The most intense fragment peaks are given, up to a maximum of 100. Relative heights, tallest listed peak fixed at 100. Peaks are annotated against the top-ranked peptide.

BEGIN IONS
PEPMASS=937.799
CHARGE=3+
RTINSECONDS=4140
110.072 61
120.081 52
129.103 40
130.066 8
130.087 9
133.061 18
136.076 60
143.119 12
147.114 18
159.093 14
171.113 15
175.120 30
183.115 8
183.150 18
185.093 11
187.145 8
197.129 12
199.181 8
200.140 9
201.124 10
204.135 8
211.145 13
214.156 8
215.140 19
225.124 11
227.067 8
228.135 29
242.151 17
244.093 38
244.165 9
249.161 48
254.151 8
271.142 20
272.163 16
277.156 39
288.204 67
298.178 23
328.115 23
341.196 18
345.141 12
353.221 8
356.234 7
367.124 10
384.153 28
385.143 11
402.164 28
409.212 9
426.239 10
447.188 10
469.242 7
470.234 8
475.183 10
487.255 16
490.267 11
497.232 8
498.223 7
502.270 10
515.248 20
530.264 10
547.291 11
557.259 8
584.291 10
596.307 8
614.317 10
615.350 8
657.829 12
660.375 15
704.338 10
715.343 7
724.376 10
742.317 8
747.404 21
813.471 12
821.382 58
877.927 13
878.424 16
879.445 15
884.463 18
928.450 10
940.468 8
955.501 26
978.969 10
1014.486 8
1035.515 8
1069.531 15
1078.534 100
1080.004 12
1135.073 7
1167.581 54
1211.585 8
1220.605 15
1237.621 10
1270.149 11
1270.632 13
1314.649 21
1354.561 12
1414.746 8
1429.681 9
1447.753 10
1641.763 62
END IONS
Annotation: 175.120 [y1 +R]; 288.204 [y2 +L]; 490.267 [y4 +SD]; 660.375 [y6 +AV]; 747.404 [y7 +S]; 884.463 [y8 +H]; 955.501 [y9 +A]; 1167.581 [y11 +PD]; 584.291 [y11(2+)]; 1314.649 [y12 +F]; 657.829 [y12(2+)]; 1429.681 [y13 +D]; 715.343 [y13(2+)]; 1641.763 [y15 +PD]; 821.382 [y15(2+)]; 877.927 [y16(2+) +L]; 928.450 [y17(2+) +T]; 978.969 [y18(2+) +T]; 1035.515 [y19(2+) +I]; 244.093 [b2 +DQ]; 345.141 [b3 +T]; 402.164 [b4 +G]; 515.248 [b5 +I]; 614.317 [b6 +V]; 227.067 [b2-17]; 328.115 [b3-17]; 384.153 [b4-18]; 498.223 [b5-17]; 596.307 [b6-18]; 487.255 [a5]; 143.119 [internal GI-28]; 171.113 [internal GI]; 183.150 [internal LP-28]; 187.145 [internal IT-28]; 197.129 [internal IT-18]; 200.140 [internal VQ-28]; 211.145 [internal LP]; 214.156 [internal QI-28]; 215.140 [internal IT]; 228.135 [internal VQ]; 242.151 [internal QI]; 254.151 [internal TGI-18]; 272.163 [internal TGI]; 475.183 [internal PDDF]; 110.072 [Imm-H]; 120.081 [Imm-F]; 878.424 [y16(2+) 13C]
Putative IDs:
1) DQTGIVQITTLPDDFPDAHSAVSDLR [99%]
Chemical formula: C121H191N33O44
Calculated mass: 2810.3723 Da
Share of listed intensity explained: 55%
Precursor neutral mass: 2810.375 Da
Order not fixed by the main ion series: D1-Q2, P12-D13, P16-D17, A21-V22, S23-D24

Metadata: Proteins were proteolysed with trypsin. Which fragmentation method? HCD.